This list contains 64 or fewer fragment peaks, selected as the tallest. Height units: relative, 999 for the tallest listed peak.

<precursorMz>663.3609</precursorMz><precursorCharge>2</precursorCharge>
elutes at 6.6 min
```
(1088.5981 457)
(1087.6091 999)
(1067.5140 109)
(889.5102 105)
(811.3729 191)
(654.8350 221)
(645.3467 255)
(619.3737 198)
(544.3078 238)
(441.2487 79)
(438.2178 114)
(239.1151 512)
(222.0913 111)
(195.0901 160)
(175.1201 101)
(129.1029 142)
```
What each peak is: y1 (175.1201); y5 (619.3737); y8 (889.5102); y10 (1087.6091); y10^2 (544.3078); b2 (239.1151)
Candidates, best first:
  THPTGNVPPHLR, 90%
Modifications: none; Chemical formula: C58H92N20O16; Precursor error: +5.4 ppm; Explained intensity: 54%; Organism: Acididesulfobacillus acetoxydans

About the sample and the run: Taxon: Acididesulfobacillus acetoxydans. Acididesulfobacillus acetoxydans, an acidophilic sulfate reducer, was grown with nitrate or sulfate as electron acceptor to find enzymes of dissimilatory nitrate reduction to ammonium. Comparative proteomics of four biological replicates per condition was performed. Sample conditions: strain: DSM 29876; material: cells; medium: anoxic basal medium with glycerol and yeast extract; time: mid-exponential phase; treatment: nitrate as electron acceptor (20 mM nitrate). Protein digestion was performed with trypsin. For these measurements the instrument was Orbitrap Exploris 480 and fragmentation was done by HCD.